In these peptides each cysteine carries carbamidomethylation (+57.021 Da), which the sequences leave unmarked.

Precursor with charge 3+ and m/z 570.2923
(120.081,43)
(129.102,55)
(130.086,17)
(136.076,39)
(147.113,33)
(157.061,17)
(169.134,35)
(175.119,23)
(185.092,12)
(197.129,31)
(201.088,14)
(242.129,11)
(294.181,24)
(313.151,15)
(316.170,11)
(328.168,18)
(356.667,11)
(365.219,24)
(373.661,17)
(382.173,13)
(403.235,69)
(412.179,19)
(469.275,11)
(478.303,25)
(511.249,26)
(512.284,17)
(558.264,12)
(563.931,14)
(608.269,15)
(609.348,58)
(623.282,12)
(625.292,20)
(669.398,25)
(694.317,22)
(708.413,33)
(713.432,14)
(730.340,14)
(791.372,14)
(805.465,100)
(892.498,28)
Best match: EGKDVNSSSPVMLAFK
Est. probability: 0.99
Alternatives: none
Modified residues: none; Molecular formula: C74H121N19O25S; Calculated mass: 1707.8502 Da; Precursor mass error: +2.9 ppm; Explained intensity: 71%; Bond coverage: 9 of 15; Order taken from the database: E1-S7
Identified fragments:
120.08 Imm-F
129.10 y1-H2O
130.09 y1-NH3
147.11 y1
169.13 internal PV-CO
185.09 internal SP
197.13 internal PV
294.18 y2
313.15 b6-H2O++
316.17 internal MLA
328.17 internal PVM
356.67 b7-H2O++
365.22 y3
403.24 y7++
412.18 b4-H2O
478.30 y4
511.25 b5-H2O
609.35 y5
625.29 b6-H2O
708.41 y6
730.34 b7
805.47 y7
892.50 y8

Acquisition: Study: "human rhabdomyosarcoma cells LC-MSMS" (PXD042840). Species of origin: Homo sapiens. Conditions of this sample: strain: RD cell line; EV-A71 strain H; material: cells; medium: DMEM with 2% FBS; treatment: EV-A71 infection + Pien Tze Huang; dose: 20 µg/mL Pien Tze Huang; MOI 0.01; time: 24 h. The peptides come from proteins digested with trypsin. Spectra were recorded on Q Exactive HF using HCD fragmentation.